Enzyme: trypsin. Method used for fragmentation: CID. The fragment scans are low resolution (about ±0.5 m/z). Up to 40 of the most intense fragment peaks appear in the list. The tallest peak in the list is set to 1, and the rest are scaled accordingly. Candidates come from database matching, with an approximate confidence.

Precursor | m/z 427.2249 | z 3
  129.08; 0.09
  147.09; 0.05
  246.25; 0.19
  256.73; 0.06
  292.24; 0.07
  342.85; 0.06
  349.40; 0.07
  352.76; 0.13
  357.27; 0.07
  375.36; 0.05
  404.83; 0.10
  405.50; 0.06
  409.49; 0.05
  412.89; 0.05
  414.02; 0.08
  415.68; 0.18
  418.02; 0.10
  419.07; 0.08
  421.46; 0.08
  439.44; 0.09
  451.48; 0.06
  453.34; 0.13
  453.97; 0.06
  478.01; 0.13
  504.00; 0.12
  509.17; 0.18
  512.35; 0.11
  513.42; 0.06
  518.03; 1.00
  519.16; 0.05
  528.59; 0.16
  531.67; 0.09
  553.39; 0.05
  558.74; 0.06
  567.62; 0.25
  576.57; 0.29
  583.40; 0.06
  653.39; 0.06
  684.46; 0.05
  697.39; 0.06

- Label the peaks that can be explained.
  147.09 [y1] | 246.25 [y2] | 375.36 [y3] | 512.35 [y4] | 256.73 [y4 2+] | 414.02 [y7 2+] | 478.01 [y8 2+] | 528.59 [y9 2+] | 352.76 [y9 3+] | 453.34 [b8 2+] | 518.03 [b9 2+] | 567.62 [b10 2+] | 129.08 [y1-H2O] | 357.27 [y3-H2O] | 404.83 [y7-H2O 2+] | 421.46 [precursor-H2O 3+]

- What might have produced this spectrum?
  1. [Gln->pyro-Glu]-QLTKENAHEVK 0.99